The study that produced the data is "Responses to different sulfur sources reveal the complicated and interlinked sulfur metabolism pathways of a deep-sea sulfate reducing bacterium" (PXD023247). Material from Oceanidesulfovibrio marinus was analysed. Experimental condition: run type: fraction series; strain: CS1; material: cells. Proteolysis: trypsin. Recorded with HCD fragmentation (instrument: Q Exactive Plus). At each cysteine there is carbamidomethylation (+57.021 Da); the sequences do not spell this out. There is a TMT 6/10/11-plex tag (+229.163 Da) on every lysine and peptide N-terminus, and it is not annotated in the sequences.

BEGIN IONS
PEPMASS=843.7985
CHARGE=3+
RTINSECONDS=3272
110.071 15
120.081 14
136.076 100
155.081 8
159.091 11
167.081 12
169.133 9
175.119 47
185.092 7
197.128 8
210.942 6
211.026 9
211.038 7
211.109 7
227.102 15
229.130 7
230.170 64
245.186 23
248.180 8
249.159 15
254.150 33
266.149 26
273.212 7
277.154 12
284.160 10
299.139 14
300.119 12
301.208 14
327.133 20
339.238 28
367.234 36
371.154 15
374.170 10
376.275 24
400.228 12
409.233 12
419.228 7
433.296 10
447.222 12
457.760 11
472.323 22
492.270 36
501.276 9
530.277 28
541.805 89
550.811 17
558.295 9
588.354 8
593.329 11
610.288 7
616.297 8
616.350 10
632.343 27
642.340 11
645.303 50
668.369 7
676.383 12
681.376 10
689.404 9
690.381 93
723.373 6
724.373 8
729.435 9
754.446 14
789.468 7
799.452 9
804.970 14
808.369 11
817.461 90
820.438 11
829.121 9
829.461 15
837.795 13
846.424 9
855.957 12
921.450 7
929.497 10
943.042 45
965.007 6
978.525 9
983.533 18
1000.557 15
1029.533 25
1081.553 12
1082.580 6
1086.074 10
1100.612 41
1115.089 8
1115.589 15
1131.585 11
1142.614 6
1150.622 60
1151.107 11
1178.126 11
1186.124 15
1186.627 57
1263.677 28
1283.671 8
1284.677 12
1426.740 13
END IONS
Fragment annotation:
- y1, 175.119
- y4, 472.323
- y10, 1150.622
- y11++, 754.446
- y12++, 804.970
- y14++, 943.042
- y15++, 1000.557
- y18++, 1115.089
- b1, 301.208
- b4, 530.277
- b5, 645.303
- b6, 808.369
- b7, 921.450
- b9++, 690.381
- b11++, 820.438
- b12++, 855.957
- b13++, 929.497
- b14++, 965.007
- b15++, 1029.533
- b16++, 1086.074
- b17++, 1142.614
- b18++, 1178.126
- y2-NH3, 229.130
- b9-H2O++, 681.376
- a1, 273.212
- p-H2O+++, 837.795
- Imm-F, 120.081
- Imm-Y, 136.076
- cleaved tag, 230.170
- y18++ 13C, 1115.589
Possible peptides:
  AGGDDYLTKPYAFAELLAR | almost certain, 99%
Formula: C111[13C]8H183N25[15N]2O33
Error: +2.2 ppm
Explained intensity: 40%
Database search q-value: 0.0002
From protein: DNA-binding response regulator (DQK91_11650, A0A6P1ZIN5)
Residues: 93-111
Residues whose order the peaks leave open: G2-D4, P10-Y11